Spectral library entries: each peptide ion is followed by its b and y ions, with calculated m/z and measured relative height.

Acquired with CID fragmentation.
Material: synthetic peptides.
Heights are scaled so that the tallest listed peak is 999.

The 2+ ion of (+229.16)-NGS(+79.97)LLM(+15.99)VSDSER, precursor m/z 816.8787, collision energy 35
{304.16, 30} y2,
{344.21, 250} b1,
{346.66, 10} y6++,
{391.19, 979} y3,
{401.23, 120} b2,
{420.18, 30} y7++,
{476.72, 30} y8++,
{506.22, 140} y4,
{568.23, 90} b3,
{593.25, 410} y5,
{616.77, 50} y10++,
{645.28, 110} y11++,
{681.32, 120} b4,
{692.32, 380} y6,
{794.40, 999} b5,
{839.36, 300} y7,
{941.44, 240} b6,
{952.44, 190} y8,
{1040.50, 220} b7,
{1065.52, 460} y9,
{1127.54, 60} b8,
{1232.52, 30} y10,
{1242.56, 480} b9,
{1289.54, 220} y11,
{1329.60, 30} b10,
{1458.64, 160} b11

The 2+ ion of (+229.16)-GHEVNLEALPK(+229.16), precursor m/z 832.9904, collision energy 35
{287.19, 20} b1,
{376.28, 100} y1,
{383.71, 20} b5++,
{424.25, 90} b2,
{473.33, 999} y2,
{504.77, 30} b7++,
{540.29, 30} b8++,
{553.29, 210} b3,
{586.41, 130} y3,
{652.36, 170} b4,
{657.45, 210} y4,
{689.90, 20} y10++,
{766.40, 160} b5,
{786.49, 150} y5,
{879.49, 140} b6,
{899.58, 80} y6,
{1008.53, 290} b7,
{1013.62, 140} y7,
{1079.57, 340} b8,
{1112.69, 120} y8,
{1192.65, 639} b9,
{1241.73, 50} y9,
{1378.79, 10} y10

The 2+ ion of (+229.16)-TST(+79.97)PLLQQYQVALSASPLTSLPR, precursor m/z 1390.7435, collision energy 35
{418.25, 20} b2,
{472.29, 30} y4,
{571.33, 20} y11++,
{573.34, 40} y5,
{599.26, 70} b3,
{686.42, 20} y6,
{783.47, 330} y7,
{809.40, 80} b5,
{870.50, 270} y8,
{922.48, 130} b6,
{930.00, 10} y17++,
{941.54, 190} y9,
{986.55, 10} y18++,
{1028.57, 500} y10,
{1050.54, 100} b7,
{1091.62, 10} y20++,
{1141.66, 290} y11,
{1178.60, 80} b8,
{1182.12, 20} y21++,
{1212.69, 519} y12,
{1225.64, 60} y22++,
{1311.76, 260} y13,
{1341.67, 999} b9,
{1439.82, 190} y14,
{1469.72, 90} b10,
{1568.79, 130} b11,
{1602.89, 240} y15,
{1639.83, 90} b12,
{1730.94, 230} y16,
{1752.91, 140} b13,
{1839.95, 20} b14,
{1859.00, 300} y17,
{1910.98, 40} b15,
{1972.09, 140} y18,
{1998.01, 30} b16

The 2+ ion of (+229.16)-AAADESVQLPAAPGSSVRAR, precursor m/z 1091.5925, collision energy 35
{372.24, 60} b2,
{402.26, 20} y3,
{443.28, 30} b3,
{501.33, 30} y4,
{534.80, 10} y11++,
{558.31, 480} b4,
{588.36, 10} y5,
{591.34, 20} y12++,
{655.37, 30} y13++,
{687.35, 150} b5,
{732.41, 20} y7,
{748.42, 130} y15++,
{774.38, 60} b6,
{812.94, 999} y16++,
{829.46, 110} y8,
{870.46, 80} y17++,
{873.45, 110} b7,
{900.50, 60} y9,
{941.49, 30} y19++,
{969.02, 50} b18++,
{1001.51, 330} b8,
{1004.54, 110} b19++,
{1068.59, 220} y11,
{1114.59, 280} b9,
{1181.67, 50} y12,
{1211.65, 10} b10,
{1282.68, 60} b11,
{1309.73, 30} y13,
{1353.72, 80} b12,
{1408.80, 20} y14,
{1450.77, 30} b13,
{1495.83, 130} y15,
{1507.80, 10} b14,
{1624.88, 170} y16,
{1937.03, 20} b18

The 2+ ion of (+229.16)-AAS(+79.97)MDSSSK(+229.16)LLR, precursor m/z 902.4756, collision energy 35
{288.20, 10} y2,
{301.21, 70} b1,
{372.24, 90} b2,
{401.29, 30} y3,
{510.32, 20} y7++,
{539.24, 10} b3,
{633.36, 20} y9++,
{670.28, 20} b4,
{702.34, 20} b9++,
{716.86, 20} y10++,
{752.38, 30} y11++,
{758.54, 60} y4,
{785.31, 519} b5,
{815.42, 60} b11++,
{845.58, 999} y5,
{872.34, 170} b6,
{932.61, 70} y6,
{959.37, 10} b7,
{1019.64, 869} y7,
{1134.67, 50} y8,
{1265.71, 160} y9,
{1403.66, 20} b9,
{1432.71, 30} y10,
{1516.75, 20} b10,
{1629.83, 60} b11

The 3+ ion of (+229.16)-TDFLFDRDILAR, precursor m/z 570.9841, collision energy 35
{175.12, 88} y1,
{246.16, 33} y2,
{331.22, 33} b1,
{359.24, 77} y3,
{372.23, 758} y6++,
{429.74, 44} y7++,
{446.24, 977} b2,
{472.32, 461} y4,
{503.28, 33} y8++,
{559.82, 33} y9++,
{562.80, 55} b7++,
{587.35, 176} y5,
{593.31, 230} b3,
{620.31, 505} b8++,
{633.35, 999} y10++,
{676.86, 165} b9++,
{690.87, 55} y11++,
{706.40, 274} b4,
{733.40, 318} b10++,
{743.45, 22} y6,
{768.92, 768} b11++,
{853.47, 66} b5,
{968.49, 285} b6

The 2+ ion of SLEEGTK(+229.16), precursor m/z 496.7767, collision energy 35
{201.12, 250} b2,
{330.17, 280} b3,
{332.20, 120} y4++,
{376.28, 999} y1,
{396.72, 689} y5++,
{453.26, 140} y6++,
{459.21, 519} b4,
{477.32, 490} y2,
{516.23, 380} b5,
{534.34, 889} y3,
{617.28, 290} b6,
{663.39, 709} y4,
{792.43, 210} y5

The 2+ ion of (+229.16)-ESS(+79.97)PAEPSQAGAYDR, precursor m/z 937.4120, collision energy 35
{290.15, 10} y2,
{359.21, 100} b1,
{446.24, 60} b2,
{453.21, 20} y3,
{524.25, 20} y4,
{547.25, 20} y10++,
{581.27, 50} y5,
{582.77, 40} y11++,
{613.24, 40} b3,
{631.29, 20} y12++,
{652.30, 80} y6,
{714.79, 30} y13++,
{758.31, 20} y14++,
{780.36, 90} y7,
{781.33, 130} b5,
{867.40, 70} y8,
{910.38, 709} b6,
{964.45, 999} y9,
{1007.43, 20} b7,
{1093.49, 120} y10,
{1094.46, 60} b8,
{1164.53, 20} y11,
{1222.52, 10} b9,
{1261.58, 999} y12,
{1293.56, 30} b10,
{1350.58, 20} b11,
{1421.61, 20} b12,
{1428.58, 20} y13,
{1515.61, 60} y14,
{1584.68, 30} b13,
{1699.70, 120} b14